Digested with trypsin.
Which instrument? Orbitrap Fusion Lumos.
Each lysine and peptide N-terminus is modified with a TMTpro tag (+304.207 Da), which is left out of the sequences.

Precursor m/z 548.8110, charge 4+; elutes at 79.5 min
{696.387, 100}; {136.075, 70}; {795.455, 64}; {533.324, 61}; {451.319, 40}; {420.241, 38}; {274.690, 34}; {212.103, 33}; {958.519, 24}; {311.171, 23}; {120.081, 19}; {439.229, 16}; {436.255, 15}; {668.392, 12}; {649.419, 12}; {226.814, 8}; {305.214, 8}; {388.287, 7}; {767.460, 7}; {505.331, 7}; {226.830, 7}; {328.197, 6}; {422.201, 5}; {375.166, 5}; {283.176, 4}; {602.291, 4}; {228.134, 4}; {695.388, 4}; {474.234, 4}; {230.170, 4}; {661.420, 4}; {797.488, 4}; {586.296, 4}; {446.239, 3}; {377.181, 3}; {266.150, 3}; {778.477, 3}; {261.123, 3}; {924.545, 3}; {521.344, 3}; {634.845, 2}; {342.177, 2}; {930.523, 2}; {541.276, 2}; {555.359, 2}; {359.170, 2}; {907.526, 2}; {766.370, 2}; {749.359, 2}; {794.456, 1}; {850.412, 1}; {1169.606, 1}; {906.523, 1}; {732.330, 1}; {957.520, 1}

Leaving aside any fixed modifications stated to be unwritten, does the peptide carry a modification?
None to report.

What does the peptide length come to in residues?
The peptide is 13 residues long.

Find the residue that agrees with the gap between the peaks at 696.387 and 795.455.
Between the peaks lies a gap of 99.068, matching valine (V), for which the residue mass is 99.068.

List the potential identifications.
DIYVYPNVQFTPK (confidence 0.99)

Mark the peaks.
{"451.319": "y1", "274.690": "y2(2+)", "649.419": "y3", "924.545": "y5", "420.241": "b1", "533.324": "b2", "696.387": "b3", "795.455": "b4", "958.519": "b5", "1169.606": "b7", "778.477": "y4-H2O", "907.526": "y5-NH3", "505.331": "a2", "668.392": "a3", "767.460": "a4", "930.523": "a5", "212.103": "internal PN", "228.134": "internal VQ", "261.123": "internal YP", "311.171": "internal PNV", "342.177": "internal NVQ", "359.170": "internal QFT-H2O", "375.166": "internal YPN", "377.181": "internal QFT", "439.229": "internal PNVQ", "474.234": "internal VYPN", "586.296": "internal PNVQF", "120.081": "immonium F", "136.075": "immonium Y", "305.214": "intact tag"}

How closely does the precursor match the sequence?
We calculate m/z 548.8116, so the error is -1.2 ppm.

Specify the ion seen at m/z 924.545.
Peak at m/z 924.545, assigned y5: the last 5 residues (QFTPK), charge 1+.